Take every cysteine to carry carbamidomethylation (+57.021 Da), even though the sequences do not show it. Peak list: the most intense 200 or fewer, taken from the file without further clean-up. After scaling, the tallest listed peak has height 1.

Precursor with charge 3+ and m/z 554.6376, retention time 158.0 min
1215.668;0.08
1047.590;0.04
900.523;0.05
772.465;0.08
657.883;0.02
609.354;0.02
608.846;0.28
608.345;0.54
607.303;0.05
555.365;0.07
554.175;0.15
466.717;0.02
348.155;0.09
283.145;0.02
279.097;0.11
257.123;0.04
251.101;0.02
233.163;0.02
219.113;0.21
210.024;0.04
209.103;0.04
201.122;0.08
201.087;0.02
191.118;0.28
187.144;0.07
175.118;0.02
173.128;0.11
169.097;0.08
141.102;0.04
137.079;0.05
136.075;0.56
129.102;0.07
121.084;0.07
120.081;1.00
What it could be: {"FAEVPAFQLENIRK": "90%"}
Chemical formula: C77H120N20O21; Mass error: -1.6 ppm; Bonds covered: 6 of 13; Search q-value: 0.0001; From protein: Monooxygenase subunit (PP_3644, Q88GS4); Protein's organism: Pseudomonas putida; Stretches of unproven order: F1-A2, P5-A6, L9-K14
Ions assigned: 120.081 -> imm(F), 121.084 -> imm(F) isotope, 129.102 -> y1-H2O+, 141.102 -> int PA-CO, 169.097 -> int PA, 191.118 -> a2+, 201.087 -> int AE, 219.113 -> b2+, 348.155 -> b3+, 608.345 -> y10++, 608.846 -> y10++ isotope, 657.883 -> y11++, 772.465 -> y6+, 900.523 -> y7+, 1047.590 -> y8+, 1215.668 -> y10+

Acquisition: Origin (species): Pseudomonas putida KT2440. Sample conditions: strain: PaW85 (KT2440 isogenic); material: whole cells; genotype: truA deletion; medium: M9 glucose + casamino acids; time: mid-log phase. The sample was digested using trypsin. Measured on LTQ Orbitrap XL.